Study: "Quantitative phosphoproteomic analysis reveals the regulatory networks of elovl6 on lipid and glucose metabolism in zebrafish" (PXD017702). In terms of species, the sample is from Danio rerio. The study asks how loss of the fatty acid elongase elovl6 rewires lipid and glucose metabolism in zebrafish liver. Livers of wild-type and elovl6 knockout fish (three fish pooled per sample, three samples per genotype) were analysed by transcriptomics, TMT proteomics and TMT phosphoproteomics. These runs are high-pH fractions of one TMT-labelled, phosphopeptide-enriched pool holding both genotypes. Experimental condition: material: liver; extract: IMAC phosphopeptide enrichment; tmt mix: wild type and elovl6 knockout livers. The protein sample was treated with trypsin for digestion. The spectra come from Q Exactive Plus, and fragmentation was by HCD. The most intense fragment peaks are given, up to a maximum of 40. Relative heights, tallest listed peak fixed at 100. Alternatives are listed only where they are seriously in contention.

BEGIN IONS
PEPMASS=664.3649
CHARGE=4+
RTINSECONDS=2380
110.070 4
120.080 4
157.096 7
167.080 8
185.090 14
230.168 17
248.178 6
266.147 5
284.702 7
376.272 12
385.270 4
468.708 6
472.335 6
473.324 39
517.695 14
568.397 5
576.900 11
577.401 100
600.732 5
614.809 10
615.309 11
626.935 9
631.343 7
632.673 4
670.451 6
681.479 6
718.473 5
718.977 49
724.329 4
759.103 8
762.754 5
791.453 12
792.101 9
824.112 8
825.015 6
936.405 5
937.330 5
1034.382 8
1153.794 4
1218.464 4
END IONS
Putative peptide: (ac)-AAPSNAERS(ph)PDPSVPLK(tmt)IPK(tmt)
Confidence: strong, 85%
Alternative assignments: (ac)-AAPS(ph)NAERSPDPSVPLK(tmt)IPK(tmt) [very weak, 15%]
Elemental formula: C109[13C]8H195N28[15N]2O37P | Calculated monoisotopic mass: 2653.4246 Da | Precursor mass error: +2.2 ppm | Matched intensity: 69% | Bonds covered: 10 of 19 | Protein match: Myb/SANT-like DNA-binding domain-containing protein 2 (si:ch211-80m8.2, F1R2C6) | Position in protein: 2-21 | Organism: Danio rerio | Measured neutral mass: 2653.430 Da | Order taken from the database: A1-A2, P3-S4, N5-S9, P10-D11, P15-L16, K17-I18
Peaks accounted for under the best match:
m/z 157.096: a2
m/z 167.080: b2-H2O
m/z 185.090: b2
m/z 230.168: intact tag
m/z 376.272: y1
m/z 385.270: y6^3
m/z 472.335: y4^2
m/z 473.324: y2
m/z 568.397: y3-H2O
m/z 577.401: y6^2
m/z 600.732: b11-H2O^2
m/z 626.935: y7^2
m/z 670.451: y8^2
m/z 681.479: internal-PLK(tmt)I
m/z 718.977: y9^2
m/z 762.754: y16^3
m/z 824.112: y18^3
m/z 825.015: y11^2
m/z 1153.794: y6
m/z 1218.464: b11